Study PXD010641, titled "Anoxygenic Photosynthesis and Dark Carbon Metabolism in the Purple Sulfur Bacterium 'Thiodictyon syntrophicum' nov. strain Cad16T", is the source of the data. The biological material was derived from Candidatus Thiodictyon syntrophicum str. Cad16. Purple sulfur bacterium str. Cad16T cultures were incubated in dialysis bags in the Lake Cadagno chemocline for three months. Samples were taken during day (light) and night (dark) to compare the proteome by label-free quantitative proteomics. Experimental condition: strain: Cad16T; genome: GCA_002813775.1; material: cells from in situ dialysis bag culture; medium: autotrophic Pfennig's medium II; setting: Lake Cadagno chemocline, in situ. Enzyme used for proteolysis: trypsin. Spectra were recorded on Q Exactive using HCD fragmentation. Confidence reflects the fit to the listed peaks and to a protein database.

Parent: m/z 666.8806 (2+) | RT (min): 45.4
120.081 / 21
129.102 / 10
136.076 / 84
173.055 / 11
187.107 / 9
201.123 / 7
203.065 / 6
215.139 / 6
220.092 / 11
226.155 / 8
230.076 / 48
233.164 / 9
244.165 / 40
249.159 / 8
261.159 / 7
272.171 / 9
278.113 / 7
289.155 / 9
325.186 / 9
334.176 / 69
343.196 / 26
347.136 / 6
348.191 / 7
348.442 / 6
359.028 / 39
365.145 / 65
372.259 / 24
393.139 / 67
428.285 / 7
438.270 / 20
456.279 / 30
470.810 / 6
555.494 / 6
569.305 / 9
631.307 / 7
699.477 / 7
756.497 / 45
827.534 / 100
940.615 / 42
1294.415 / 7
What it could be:
1) DGGYIAGTIIKPK, probability 0.99
Chemical formula: C61H101N15O18
Theoretical neutral mass: 1331.7449 Da
Error: +1.3 ppm
Matched intensity: 74%
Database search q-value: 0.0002
Protein: Ribulose bisphosphate carboxylase (cbbM, H9ZYN0)
Protein's organism: Candidatus Thiodictyon
Residues whose order the peaks leave open: D1-G2, T8-I10, P12-K13
Peak annotations: 244.165 = y2, 372.259 = y3, 699.477 = y6, 756.497 = y7, 827.534 = y8, 940.615 = y9, 470.810 = y9++, 173.055 = b2, 230.076 = b3, 393.139 = b4, 129.102 = y1-H2O, 226.155 = y2-H2O, 365.145 = a4, 215.139 = internal TI, 278.113 = internal GGY, 334.176 = internal GYI, 343.196 = internal IAGT, 348.191 = internal YIA, 136.076 = imm Y